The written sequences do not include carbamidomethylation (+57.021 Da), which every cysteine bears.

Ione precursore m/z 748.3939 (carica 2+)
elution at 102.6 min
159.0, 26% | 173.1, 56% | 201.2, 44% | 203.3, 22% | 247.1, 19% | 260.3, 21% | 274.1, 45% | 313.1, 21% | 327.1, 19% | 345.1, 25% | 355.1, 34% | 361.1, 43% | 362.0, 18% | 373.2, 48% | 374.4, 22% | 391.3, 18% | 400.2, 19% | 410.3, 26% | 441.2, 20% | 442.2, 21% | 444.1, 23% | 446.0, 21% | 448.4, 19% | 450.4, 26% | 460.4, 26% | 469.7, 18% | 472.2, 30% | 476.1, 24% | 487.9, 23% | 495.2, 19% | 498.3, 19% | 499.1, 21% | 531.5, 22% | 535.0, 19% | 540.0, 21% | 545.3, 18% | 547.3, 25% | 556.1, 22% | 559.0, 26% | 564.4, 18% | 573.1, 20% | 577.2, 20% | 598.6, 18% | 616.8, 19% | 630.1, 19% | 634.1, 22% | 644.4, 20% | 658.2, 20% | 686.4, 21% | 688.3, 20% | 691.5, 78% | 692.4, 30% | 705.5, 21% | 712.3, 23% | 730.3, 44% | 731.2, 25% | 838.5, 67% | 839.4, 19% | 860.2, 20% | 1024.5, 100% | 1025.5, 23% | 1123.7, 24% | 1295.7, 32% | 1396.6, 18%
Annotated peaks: 260.3 -> y2 +LK; 361.1 -> y3 +T; 460.4 -> y4 +V; 547.3 -> y5 +S; 691.5 -> y7 +GS; 838.5 -> y8 +F; 1024.5 -> y9 +W; 1123.7 -> y10 +V; 1295.7 -> y12 +GD; 1396.6 -> y13 +T; 201.2 -> b2 +VT; 373.2 -> b4 +GD; 472.2 -> b5 +V; 658.2 -> b6 +W; 355.1 -> b4-H2O; 173.1 -> a2; 345.1 -> a4; 159.0 -> immonium W; 692.4 -> y7 isotope; 839.4 -> y8 isotope; 1025.5 -> y9 isotope
ID: VTGDVWFGSSVTLK
P(correct): 99%
Chemical formula: C69H106N16O21 | Monoisotopic mass: 1494.7718 Da | Error: +0.9 ppm | Backbone bonds with an ion: 10 of 13 | Organism: Solanum lycopersicum | Measured neutral mass: 1494.773 Da | Order not fixed by the main ion series: G3-D4, G8-S9, L13-K14

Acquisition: Sample species: Solanum lycopersicum. Sample details: strain: Micro-Tom; material: fruit plastoglobules. The digesting enzyme was trypsin. Acquired on Orbitrap Exploris 480. Fragment masses are of low resolution, good to about 0.5 m/z.